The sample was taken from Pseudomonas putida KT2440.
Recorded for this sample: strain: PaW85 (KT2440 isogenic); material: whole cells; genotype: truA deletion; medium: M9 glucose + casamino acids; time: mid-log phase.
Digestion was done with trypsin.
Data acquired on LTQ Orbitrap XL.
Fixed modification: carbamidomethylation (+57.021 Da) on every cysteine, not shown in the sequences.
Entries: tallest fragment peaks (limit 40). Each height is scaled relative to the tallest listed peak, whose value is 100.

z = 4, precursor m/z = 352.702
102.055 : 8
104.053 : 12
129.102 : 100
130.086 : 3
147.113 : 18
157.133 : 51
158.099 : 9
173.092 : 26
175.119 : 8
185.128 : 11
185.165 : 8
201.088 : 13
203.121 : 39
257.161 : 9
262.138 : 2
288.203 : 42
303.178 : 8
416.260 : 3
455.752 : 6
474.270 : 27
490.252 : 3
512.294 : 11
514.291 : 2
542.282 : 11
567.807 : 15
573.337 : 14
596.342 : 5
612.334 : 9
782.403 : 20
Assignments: 147.11 -> y1+, 596.34 -> y5+, 782.40 -> y7+, 455.75 -> y8++, 512.29 -> y9++, 612.33 -> y11++, 185.13 -> b2+, 129.10 -> y1-H2O+, 130.09 -> y1-NH3+, 567.81 -> y10-H2O++, 157.13 -> a2+, 102.06 -> Imm-E
Match: ALAEIKADGTYKK, probability 99%
Formula: C63H106N16O20
Cleavages seen: 6 of 12
Source protein: L-arginine ABC transporter-periplasmic binding subunit (artJ, Q88R52)
Taxon: Pseudomonas putida
Order taken from the database: A1-L2, A3-E4, A7-D8, G9-K12